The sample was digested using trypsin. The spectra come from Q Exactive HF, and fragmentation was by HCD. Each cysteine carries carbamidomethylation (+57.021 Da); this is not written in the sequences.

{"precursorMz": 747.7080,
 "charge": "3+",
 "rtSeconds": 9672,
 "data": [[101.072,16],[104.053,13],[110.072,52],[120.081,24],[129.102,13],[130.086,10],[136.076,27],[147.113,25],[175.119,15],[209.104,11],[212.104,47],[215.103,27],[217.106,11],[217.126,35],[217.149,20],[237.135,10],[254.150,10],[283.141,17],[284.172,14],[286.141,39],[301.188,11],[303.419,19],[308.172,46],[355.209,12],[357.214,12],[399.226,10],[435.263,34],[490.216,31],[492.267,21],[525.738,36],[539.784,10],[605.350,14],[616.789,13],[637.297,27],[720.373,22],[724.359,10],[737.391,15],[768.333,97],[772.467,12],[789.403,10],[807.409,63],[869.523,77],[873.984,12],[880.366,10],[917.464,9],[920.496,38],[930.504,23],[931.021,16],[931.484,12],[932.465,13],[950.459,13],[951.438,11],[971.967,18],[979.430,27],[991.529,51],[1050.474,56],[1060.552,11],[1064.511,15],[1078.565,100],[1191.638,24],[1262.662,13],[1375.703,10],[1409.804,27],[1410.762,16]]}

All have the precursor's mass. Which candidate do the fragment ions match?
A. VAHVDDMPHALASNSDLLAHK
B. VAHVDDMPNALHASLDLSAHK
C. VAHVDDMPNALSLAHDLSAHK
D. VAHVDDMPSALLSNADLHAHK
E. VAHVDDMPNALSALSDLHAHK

E, i.e. VAHVDDMPNALSALSDLHAHK. Matched b and y ion counts: 7 for A, 15 for B, 17 for C, 10 for D and 21 for E.

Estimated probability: 99%
Peak assignments: 104.053: imm M; 110.072: imm H; 129.102: y1-H2O; 130.086: y1-NH3; 147.113: y1; 209.104: int(AH); 212.104: int(PN); 215.103: int(VD); 237.135: int(HV); 283.141: int(PNA); 284.172: y2; 308.172: b3; 355.209: y3; 490.216: b9(2+); 492.267: y4; 525.738: b10(2+); 539.784: y10(2+); 605.350: y5; 616.789: b12-H2O(2+); 637.297: b6; 720.373: y6; 737.391: y14(2+); 768.333: b7; 789.403: y7-H2O; 807.409: y7; 920.496: y8; 951.438: a9; 979.430: b9; 991.529: y9; 1050.474: b10; 1060.552: y10-H2O; 1078.565: y10; 1191.638: y11; 1262.662: y12